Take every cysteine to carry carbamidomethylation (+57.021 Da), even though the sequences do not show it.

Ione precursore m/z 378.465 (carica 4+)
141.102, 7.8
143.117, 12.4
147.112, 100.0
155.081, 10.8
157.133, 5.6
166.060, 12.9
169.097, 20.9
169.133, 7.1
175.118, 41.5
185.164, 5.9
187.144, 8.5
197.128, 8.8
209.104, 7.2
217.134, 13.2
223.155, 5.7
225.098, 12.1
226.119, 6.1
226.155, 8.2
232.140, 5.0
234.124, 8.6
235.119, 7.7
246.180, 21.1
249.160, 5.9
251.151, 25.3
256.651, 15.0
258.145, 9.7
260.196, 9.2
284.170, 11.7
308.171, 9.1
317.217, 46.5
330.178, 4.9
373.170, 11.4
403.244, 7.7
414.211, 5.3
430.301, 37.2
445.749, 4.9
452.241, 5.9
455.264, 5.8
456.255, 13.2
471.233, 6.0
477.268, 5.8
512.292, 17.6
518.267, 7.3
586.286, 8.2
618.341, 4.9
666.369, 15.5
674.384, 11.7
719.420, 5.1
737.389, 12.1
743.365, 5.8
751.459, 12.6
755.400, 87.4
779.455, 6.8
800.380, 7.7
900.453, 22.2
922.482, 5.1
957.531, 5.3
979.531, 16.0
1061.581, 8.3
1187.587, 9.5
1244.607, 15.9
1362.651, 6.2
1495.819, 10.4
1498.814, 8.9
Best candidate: KWHTLIEANTAVK
Confidence in the match: near certain
Elemental formula: C69H111N19O19 | Bond coverage: 7 of 12 | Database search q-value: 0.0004 | Observed mass: 1509.831 Da
Assignments: 147.112: y(1); 246.180: y(2); 258.145: y(5)-NH3 2+; 317.217: y(3); 445.749: b(7)-H2O 2+; 452.241: b(3); 666.369: b(5); 751.459: a(6); 779.455: b(6); 979.531: b(8)

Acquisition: Species sampled: Caenorhabditis elegans. Sample conditions: material: whole worm lysate, RNA bait pulldown; time: gravid adult; medium: NGM plates with E. coli HB101. Proteins were cut into peptides with trypsin. Instrument of acquisition: Q Exactive. The peak lists were processed by MaxQuant, which moves fragments of known charge to their 1+ m/z.